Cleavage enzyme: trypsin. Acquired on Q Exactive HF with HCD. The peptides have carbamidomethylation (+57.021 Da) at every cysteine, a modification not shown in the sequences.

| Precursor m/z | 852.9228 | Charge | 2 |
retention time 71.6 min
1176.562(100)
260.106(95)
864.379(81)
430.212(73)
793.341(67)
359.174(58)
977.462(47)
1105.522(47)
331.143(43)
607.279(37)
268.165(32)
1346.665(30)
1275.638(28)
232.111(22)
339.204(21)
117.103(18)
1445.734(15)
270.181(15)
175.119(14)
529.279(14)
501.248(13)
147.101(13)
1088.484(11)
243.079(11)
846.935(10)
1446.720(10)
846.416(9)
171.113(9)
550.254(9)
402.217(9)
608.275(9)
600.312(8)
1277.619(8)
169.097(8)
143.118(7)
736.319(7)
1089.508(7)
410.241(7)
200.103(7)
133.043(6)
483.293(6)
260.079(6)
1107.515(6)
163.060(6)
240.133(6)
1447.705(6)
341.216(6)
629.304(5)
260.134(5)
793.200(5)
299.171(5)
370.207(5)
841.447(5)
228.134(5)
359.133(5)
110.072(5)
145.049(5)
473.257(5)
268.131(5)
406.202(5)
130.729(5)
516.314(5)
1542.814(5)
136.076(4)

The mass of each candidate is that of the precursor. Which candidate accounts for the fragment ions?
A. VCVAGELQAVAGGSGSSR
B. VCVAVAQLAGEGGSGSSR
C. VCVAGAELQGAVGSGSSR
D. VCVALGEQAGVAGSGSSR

The peptide is VCVAVAQLAGEGGSGSSR (B).

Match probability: 0.99
Matched peaks:
175.119 y1 +R
406.202 y4 +GSS
550.254 y6 +GS
607.279 y7 +G
736.319 y8 +E
793.341 y9 +G
864.379 y10 +A
977.462 y11 +L
1105.522 y12 +Q
1176.562 y13 +A
1275.638 y14 +V
1346.665 y15 +A
1445.734 y16 +V
260.106 b2 +VC
359.174 b3 +V
430.212 b4 +A
529.279 b5 +V
600.312 b6 +A
232.111 a2
402.217 a4
143.118 internal-VA-CO
171.113 internal-VA
200.103 internal-AQ
270.181 internal-VAV
299.171 internal-VAQ
331.143 internal-CVA
341.216 internal-VAVA
370.207 internal-AVAQ
133.043 immonium C(cam)